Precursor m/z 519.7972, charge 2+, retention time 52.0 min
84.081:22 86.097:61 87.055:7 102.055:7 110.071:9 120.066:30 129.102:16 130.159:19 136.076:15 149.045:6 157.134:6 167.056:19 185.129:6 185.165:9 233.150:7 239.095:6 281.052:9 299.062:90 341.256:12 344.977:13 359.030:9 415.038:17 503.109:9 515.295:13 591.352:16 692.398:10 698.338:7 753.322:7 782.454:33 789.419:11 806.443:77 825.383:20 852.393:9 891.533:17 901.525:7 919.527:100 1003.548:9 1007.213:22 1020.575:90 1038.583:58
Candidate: KLVSYTNLT (99%)
Matched intensity: 51%
Bonds covered: 5 of 8
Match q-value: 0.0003
Source protein: Solute carrier family 12 member 4 (SLC12A4, Q9UP95)
Peak annotations:
ion	m/z
immonium K-NH3	84.081
immonium L/I	86.097
immonium N	87.055
y1-H2O	102.055
y1	120.066
immonium Y	136.076
y2	233.150
b3	341.256
b5	591.352
b6	692.398
y6	698.338
b7-NH3	789.419
b7	806.443
a8	891.533
b8-H2O	901.525
b8	919.527
parent	1038.583

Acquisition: Species sampled: Homo sapiens. Sample details: run type: fraction series; strain: SK-N-MC expressing HLA-A*02:01; material: cells; health: Ewing sarcoma; treatment: untreated; extract: HLA class I peptides (bb7.2 immunoprecipitation); fraction: 7. Protease: none. Mass spectrometer used: Orbitrap Fusion.